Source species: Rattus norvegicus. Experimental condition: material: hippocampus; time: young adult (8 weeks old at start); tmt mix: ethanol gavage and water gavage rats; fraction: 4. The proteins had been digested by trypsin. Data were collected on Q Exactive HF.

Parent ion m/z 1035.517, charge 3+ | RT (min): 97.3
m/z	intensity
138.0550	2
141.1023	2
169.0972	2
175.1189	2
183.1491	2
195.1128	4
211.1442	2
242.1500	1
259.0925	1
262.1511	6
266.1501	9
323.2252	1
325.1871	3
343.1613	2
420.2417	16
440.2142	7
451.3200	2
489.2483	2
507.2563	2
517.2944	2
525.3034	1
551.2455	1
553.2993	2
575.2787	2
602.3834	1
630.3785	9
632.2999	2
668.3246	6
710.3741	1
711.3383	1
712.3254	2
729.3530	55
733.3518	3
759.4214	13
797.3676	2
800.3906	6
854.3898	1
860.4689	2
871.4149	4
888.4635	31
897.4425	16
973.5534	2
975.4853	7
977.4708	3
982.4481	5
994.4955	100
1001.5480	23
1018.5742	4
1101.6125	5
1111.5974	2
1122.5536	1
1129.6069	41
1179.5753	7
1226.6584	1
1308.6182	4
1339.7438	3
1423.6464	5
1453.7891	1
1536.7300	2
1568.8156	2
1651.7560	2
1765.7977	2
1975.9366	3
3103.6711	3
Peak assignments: 141.1023 PA-CO internal; 169.0972 PA internal; 175.1189 y1; 183.1491 PL-CO internal; 195.1128 PP internal; 211.1442 PL internal; 242.1500 IQ internal; 259.0925 EE internal; 262.1511 y2; 266.1501 PPA internal; 325.1871 PLN internal; 343.1613 LND internal; 420.2417 b1; 440.2142 PLND internal; 507.2563 PPAPGS internal; 517.2944 b2; 553.2993 PLNDL internal; 575.2787 y5; 602.3834 a3; 630.3785 b3; 632.2999 y6; 668.3246 PLNDLD internal; 710.3741 PLEEIQ internal; 711.3383 y7-H2O; 712.3254 y14 2+; 729.3530 y7; 759.4214 b4; 800.3906 y8; 860.4689 a5; 888.4635 b5; 897.4425 y9; 973.5534 a6; 977.4708 y10-NH3; 994.4955 y10; 1001.5480 b6; 1101.6125 a7; 1111.5974 b7-H2O; 1122.5536 y11; 1129.6069 b7; 1179.5753 y12; 1226.6584 b8; 1308.6182 y13; 1339.7438 b9; 1423.6464 y14; 1453.7891 b10; 1536.7300 y15; 1568.8156 b11; 1651.7560 y16; 1765.7977 y17; 1975.9366 y19
Candidate peptides:
* (+304.21)-DPLEEIQPLNDLDEGQPPAPGSPESR - almost certain, 99%
PTMs: a TMTpro tag on the N-terminus; Chemical formula: C127[13C]7H211N33[15N]2O49; Theoretical neutral mass: 3103.5270 Da; Explained intensity: 92%; Bonds covered: 23 of 25; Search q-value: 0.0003; Protein: non-specific serine/threonine protein kinase (Mast3, A0A8I6A5R8); Position in protein: 358-383; Species: Rattus norvegicus; Neutral mass: 3103.529 Da; Order not fixed by the main ion series: S22-E24